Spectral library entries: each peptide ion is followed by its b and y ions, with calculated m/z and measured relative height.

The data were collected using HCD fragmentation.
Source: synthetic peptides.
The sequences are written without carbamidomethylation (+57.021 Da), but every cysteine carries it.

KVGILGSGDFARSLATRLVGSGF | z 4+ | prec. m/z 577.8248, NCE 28
166.086 43.0 y1 / 223.108 16.0 y2
228.171 2.0 b2 / 310.140 1.0 y3
367.161 2.0 y4 / 398.276 5.0 b4
511.360 3.0 b5 / 568.382 2.0 b6
577.328 33.0 b17 3+ / 615.023 2.0 b18 3+
648.046 11.0 b19 3+ / 667.053 7.0 b20 3+
667.881 2.0 y13 2+ / 696.064 34.0 b21 3+
701.396 1.0 b14 2+ / 715.071 100.0 b22 3+
735.415 1.0 y7 / 741.415 3.0 y14 2+
798.928 2.0 y15 2+ / 827.439 5.0 y16 2+
870.955 2.0 y17 2+ / 899.466 2.0 y18 2+
907.500 1.0 y9

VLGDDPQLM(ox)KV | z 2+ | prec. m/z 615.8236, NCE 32
213.160 58.0 b2 / 246.181 24.0 y2
270.181 6.0 b3 / 366.210 9.0 y6 2+
385.208 5.0 b4 / 393.217 31.0 y3
423.723 2.0 y7 2+ / 500.235 9.0 b5
506.301 21.0 y4 / 509.747 2.0 y9 2+
557.284 1.0 b10 2+ / 566.289 10.0 y10 2+
634.359 4.0 y5 / 725.346 4.0 b7
731.412 100.0 y6 / 838.430 4.0 b8
846.439 16.0 y7 / 961.466 9.0 y8
985.466 2.0 b9 / 1018.487 95.0 y9
1131.571 14.0 y10

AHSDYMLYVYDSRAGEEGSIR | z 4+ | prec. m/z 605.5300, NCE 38
175.119 22.0 y1 / 209.103 12.0 b2
288.203 2.0 y2 / 296.135 3.0 b3
411.162 9.0 b4 / 432.257 11.0 y4
531.270 100.0 y10 2+ / 561.299 9.0 y5
574.226 26.0 b5 / 588.784 23.0 y11 2+
670.315 58.0 y12 2+ / 690.342 2.0 y6
705.266 29.0 b6 / 719.850 35.0 y13 2+
747.363 9.0 y7 / 801.381 27.0 y14 2+
818.350 26.0 b7 / 857.923 4.0 y15 2+
981.413 6.0 b8

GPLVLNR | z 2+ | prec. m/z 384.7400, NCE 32
155.081 80.0 b2 / 175.119 52.0 y1
268.166 23.0 b3 / 289.162 12.0 y2
356.229 7.0 y6 2+ / 367.234 3.0 b4
402.246 63.0 y3 / 501.314 100.0 y4
614.398 79.0 y5